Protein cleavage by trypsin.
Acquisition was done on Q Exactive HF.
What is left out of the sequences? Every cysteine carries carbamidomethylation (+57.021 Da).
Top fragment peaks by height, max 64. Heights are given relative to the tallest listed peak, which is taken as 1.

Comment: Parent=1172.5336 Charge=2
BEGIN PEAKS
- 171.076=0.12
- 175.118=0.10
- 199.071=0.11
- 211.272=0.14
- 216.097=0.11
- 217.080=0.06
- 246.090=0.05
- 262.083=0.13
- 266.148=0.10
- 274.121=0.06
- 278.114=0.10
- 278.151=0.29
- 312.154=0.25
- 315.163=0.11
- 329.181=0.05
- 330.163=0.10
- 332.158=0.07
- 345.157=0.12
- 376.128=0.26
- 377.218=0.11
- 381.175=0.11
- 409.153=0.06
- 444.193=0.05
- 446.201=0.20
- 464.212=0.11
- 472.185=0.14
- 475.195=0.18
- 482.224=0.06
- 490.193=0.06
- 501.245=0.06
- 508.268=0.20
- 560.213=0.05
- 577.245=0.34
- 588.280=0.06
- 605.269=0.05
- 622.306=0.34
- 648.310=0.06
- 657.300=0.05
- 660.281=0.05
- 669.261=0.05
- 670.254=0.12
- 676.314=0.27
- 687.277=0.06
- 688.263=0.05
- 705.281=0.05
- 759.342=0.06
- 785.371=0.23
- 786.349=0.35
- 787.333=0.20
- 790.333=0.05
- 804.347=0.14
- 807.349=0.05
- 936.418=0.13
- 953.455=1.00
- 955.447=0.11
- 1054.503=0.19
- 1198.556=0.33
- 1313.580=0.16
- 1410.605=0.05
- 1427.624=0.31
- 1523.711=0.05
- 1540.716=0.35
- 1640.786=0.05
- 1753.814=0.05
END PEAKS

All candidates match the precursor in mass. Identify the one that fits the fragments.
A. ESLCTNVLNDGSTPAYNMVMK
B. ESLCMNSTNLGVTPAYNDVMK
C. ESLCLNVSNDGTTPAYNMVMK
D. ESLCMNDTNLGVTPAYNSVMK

A, peptide ESLCTNVLNDGSTPAYNMVMK. Matching the b and y ions to the spectrum gives 18 for A, 5 for B, 10 for C and 5 for D.

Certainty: 0.99
Fragment assignments: 953.455: y(8); 786.349: b(7)-H2O; 1540.716: y(14); 622.306: y(5); 577.245: int. PAYNM; 1198.556: y(11); 1427.624: y(13); 278.151: y(2); 676.314: int. PAYNMV; 376.128: int. CTN; 312.154: b(3)-H2O; 785.371: y(6); 508.268: y(4); 446.201: int. PAYN; 787.333: b(7)-NH3; 1054.503: y(9); 475.195: int. CTNV; 1313.580: y(12); 472.185: b(4)-H2O; 804.347: b(7); 262.083: int. CT; 936.418: y(8)-NH3; 345.157: int. NMV; 199.071: b(2)-H2O; 315.163: int. TNV; 377.218: y(3); 216.097: int. TN; 330.163: b(3); 278.114: int. YN; 332.158: int. PAY; 409.153: int. YNM; 217.080: b(2); 490.193: b(4); 274.121: int. LC; 687.277: b(6)-H2O; 688.263: b(6)-NH3; 1753.814: y(16); 1523.711: y(14)-NH3; 246.090: int. NM; 1410.605: y(13)-NH3; 705.281: b(6); 605.269: y(5)-NH3; 657.300: y(12)²⁺